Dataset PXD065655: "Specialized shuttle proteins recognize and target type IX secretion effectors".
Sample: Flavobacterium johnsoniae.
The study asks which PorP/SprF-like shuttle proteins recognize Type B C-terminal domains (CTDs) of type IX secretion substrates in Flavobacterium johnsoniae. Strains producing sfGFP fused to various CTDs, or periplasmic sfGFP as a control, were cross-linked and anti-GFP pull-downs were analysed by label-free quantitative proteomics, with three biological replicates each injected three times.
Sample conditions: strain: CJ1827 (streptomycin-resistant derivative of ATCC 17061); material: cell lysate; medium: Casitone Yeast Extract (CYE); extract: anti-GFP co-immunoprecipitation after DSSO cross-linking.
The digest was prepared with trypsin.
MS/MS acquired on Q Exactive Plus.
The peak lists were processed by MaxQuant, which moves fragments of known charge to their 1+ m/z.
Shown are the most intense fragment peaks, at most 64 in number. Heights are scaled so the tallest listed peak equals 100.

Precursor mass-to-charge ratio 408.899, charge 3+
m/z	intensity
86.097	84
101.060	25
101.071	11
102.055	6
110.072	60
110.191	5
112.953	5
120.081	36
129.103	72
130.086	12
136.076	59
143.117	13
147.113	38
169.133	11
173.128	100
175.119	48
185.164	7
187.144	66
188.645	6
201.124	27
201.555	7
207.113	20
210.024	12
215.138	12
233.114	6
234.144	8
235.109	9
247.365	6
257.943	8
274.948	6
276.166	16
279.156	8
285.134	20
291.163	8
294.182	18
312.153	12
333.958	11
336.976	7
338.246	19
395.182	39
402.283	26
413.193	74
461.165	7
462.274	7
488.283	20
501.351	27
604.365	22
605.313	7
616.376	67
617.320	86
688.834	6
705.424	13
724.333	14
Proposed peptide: HFQPVDVVKR (0.99)
PTMs: none; Formula: C56H89N17O14; Share of listed intensity explained: 33%; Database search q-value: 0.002; Measured neutral mass: 1223.675 Da; Order taken from the database: H1-F2, P4-V5, V8-K9
Marked peaks:
101.07,imm Q
110.07,imm H
120.08,imm F
175.12,y1
285.13,b2
312.15,internal PVD
395.18,b3-H2O
402.28,y3
413.19,b3
462.27,y8-NH3^2
501.35,y4
616.38,y5
724.33,b6